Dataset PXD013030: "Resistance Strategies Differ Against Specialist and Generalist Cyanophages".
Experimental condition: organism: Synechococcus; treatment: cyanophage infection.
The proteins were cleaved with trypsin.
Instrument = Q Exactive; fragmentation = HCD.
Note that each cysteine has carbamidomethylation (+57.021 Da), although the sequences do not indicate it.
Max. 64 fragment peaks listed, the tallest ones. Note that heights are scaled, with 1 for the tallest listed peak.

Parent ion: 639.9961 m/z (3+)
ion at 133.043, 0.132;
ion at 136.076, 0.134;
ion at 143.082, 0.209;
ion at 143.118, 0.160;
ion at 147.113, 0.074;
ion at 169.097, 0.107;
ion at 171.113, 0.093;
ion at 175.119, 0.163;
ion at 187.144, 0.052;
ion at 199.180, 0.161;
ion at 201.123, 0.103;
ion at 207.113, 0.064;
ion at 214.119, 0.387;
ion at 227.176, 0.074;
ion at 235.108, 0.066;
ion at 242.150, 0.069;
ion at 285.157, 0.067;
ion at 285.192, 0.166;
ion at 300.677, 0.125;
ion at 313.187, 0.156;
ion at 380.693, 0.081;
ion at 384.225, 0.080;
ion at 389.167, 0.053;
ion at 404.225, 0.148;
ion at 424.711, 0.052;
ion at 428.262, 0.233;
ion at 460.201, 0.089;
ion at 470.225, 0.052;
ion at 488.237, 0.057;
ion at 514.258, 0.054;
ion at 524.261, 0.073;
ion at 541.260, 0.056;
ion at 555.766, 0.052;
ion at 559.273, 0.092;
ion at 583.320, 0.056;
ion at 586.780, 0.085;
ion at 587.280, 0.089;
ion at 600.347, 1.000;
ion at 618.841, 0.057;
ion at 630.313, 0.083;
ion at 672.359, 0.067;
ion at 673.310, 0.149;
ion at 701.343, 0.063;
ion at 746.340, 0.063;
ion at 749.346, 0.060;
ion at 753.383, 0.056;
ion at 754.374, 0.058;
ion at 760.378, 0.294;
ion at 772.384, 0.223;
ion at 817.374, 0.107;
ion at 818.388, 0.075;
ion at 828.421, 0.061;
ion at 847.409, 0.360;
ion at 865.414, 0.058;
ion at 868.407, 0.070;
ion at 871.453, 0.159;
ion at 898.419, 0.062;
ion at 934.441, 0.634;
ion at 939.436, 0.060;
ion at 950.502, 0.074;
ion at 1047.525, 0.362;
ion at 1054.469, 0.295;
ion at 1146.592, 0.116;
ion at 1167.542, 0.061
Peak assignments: 133.043 (immonium C(cam)), 143.082 (b(2)), 143.118 (int. AV-CO), 171.113 (int. AV), 175.119 (y(1)), 201.123 (int. LS), 214.119 (b(3)), 242.150 (int. AAV), 285.192 (a(4)), 300.677 (y(5)(2+)), 313.187 (b(4)), 380.693 (y(6)(2+)), 384.225 (b(5)), 389.167 (int. SSDV), 404.225 (y(3)), 524.261 (y(9)(2+)), 583.320 (y(5)-NH3), 600.347 (y(5)), 673.310 (b(8)), 754.374 (b(9)-H2O), 760.378 (y(6)), 772.384 (b(9)), 847.409 (y(7)), 871.453 (b(10)), 934.441 (y(8)), 1047.525 (y(9)), 1146.592 (y(10))
ID: AAAVASSDVVLSSCPVTQR
Est. probability: 99%
Calculated monoisotopic mass: 1916.9626 Da; Precursor error: +2.0 ppm; Precursor neutral mass: 1916.966 Da; Residues the ladder does not order: S6-D8, P15-V16, T17-Q18